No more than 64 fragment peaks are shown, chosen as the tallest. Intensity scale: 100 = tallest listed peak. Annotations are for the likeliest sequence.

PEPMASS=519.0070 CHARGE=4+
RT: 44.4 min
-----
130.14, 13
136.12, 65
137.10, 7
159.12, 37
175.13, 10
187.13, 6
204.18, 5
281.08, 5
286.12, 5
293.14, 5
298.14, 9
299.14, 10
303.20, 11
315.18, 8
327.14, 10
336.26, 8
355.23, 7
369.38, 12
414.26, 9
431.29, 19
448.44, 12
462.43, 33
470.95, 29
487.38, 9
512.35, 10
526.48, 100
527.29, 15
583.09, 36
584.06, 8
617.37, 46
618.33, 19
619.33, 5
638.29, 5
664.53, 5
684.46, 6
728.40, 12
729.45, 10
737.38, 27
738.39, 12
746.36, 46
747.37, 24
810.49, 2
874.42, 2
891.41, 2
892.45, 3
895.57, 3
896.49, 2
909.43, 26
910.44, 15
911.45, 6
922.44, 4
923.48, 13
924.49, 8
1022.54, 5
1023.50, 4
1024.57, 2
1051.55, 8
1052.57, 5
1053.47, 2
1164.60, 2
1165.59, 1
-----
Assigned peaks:
- 136.12: Y immonium
- 159.12: W immonium
- 175.13: y1
- 286.12: y2-NH3
- 303.20: y2
- 369.38: b7 2+
- 414.26: y3-NH3
- 431.29: y3
- 462.43: b8 2+
- 526.48: b9 2+
- 583.09: b10 2+
- 617.37: y4
- 618.33: y4 isotope
- 638.29: b6
- 664.53: b11 2+
- 728.40: y5-H2O
- 737.38: b7
- 738.39: b7 isotope
- 746.36: y5
- 747.37: y5 isotope
- 891.41: y6-H2O
- 892.45: y6-NH3
- 909.43: y6
- 910.44: y6 isotope
- 923.48: b8
- 924.49: b8 isotope
- 1022.54: y7
- 1051.55: b9
- 1052.57: b9 isotope
- 1164.60: b10
- 1165.59: b10 isotope
Peptide call: AHRDGTVWQLYEWQQR (0.99)
Modified residues: none | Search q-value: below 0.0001 | Source protein: Pleckstrin homology domain-containing family A member 7 (Plekha7, Q3UIL6) | Species: Mus musculus | Residues whose order the peaks leave open: A1-T6

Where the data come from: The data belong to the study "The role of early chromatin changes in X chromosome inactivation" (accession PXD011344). Species of origin: Mus musculus. The sample: strain: TX1072 female embryonic stem cell line or derived clone; material: embryonic stem cell nuclear extract; extract: anti-FLAG immunoprecipitation, on-bead digest. The proteins underwent trypsin digestion. Instrument: Orbitrap Fusion; fragmentation: HCD. Fragment tolerance: 0.5 m/z.